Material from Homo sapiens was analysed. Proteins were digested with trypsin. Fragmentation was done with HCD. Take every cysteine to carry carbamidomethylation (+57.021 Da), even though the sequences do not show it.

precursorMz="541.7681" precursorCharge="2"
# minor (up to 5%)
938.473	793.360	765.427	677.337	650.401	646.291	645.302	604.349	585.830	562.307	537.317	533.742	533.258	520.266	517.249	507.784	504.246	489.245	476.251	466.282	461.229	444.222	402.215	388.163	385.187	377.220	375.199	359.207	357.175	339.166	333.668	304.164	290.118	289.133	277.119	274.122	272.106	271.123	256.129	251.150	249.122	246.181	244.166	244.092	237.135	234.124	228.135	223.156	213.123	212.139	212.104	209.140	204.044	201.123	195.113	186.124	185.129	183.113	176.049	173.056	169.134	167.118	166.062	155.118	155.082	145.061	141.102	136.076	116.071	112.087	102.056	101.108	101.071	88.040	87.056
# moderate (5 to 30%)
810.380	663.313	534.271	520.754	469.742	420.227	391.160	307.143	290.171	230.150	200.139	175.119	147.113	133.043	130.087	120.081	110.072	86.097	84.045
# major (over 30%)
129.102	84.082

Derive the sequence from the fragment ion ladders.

For the precursor at m/z 541.7681 in charge state 2+, the neutral mass is 1081.522 Da.

The y ladder begins at 19.018 (water plus a proton) and is read from the C-terminus:
y1 147.113: +128.095 = K
y2 307.143: +160.030 = C(+57.02)
y4 534.271: +227.128 = tentatively A + R, or L/I + N, or Q + V, order unknown
y6 810.380: +276.109 = tentatively E + F, order unknown
y7 938.473: +128.093 = K
Remainder from the last y ion to MH+: 144.06 = tentatively G + S, order unknown

The b ions, taken from the N-terminus, build up from a proton (1.007):
b? 145.061: +144.054 = tentatively G + S, order unknown
b? 420.227: +275.166 = tentatively F + K, order unknown
b? 663.313: +243.086 = tentatively D + Q, or E + N, or G + W, order unknown
What is left from the last b ion to MH+ less water: 401.21 = a gap, not read here

b 420.227 plus y 810.380 differs from the neutral mass plus two protons by 147.07 = F
b 420.227 plus y 534.271 differs from the neutral mass plus two protons by 129.04 = E
b 663.313 plus y 534.271 differs from the neutral mass plus two protons by 114.05 = N
b 663.313 plus y 307.143 differs from the neutral mass plus two protons by 113.08 = L/I

Result: <gap 144.054>KFENLCK, incomplete where a mass is shown. Any L could be I.

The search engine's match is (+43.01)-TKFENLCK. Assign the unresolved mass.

144.054 Da is (+43.01)-T, whose residues add up to 144.053.
Calculated mass 1081.523 Da; observed 1081.522 Da.

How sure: confident, 99%
What each peak is:
- y1-H2O, 129.102
- K-NH3 immonium, 84.082
- y2, 307.143
- y6, 810.380
- L/I immonium, 86.097
- y1, 147.113
- y1-NH3, 130.087
- C(cam) immonium, 133.043
- F immonium, 120.081
- b5, 663.313
- internal-FEN, 391.160
- y4, 534.271
- E-H2O immonium, 84.045
- b3, 420.227
- y7^2, 469.742
- y2-H2O, 289.133
- E immonium, 102.056
- b1, 145.061
- internal-FENL, 504.246
- K immonium, 101.108
- N immonium, 87.056
- y7-NH3^2, 461.229
- y2-NH3, 290.118
- b5-H2O, 645.302
- b2-NH3, 256.129
- b5-NH3, 646.291
- y4-NH3, 517.249
- b3-H2O, 402.215
- internal-ENL-H2O, 339.166
- y7, 938.473
- y6-NH3, 793.360
- internal-NLC, 388.163
- internal-ENL, 357.175
- precursor-NH3^2, 533.258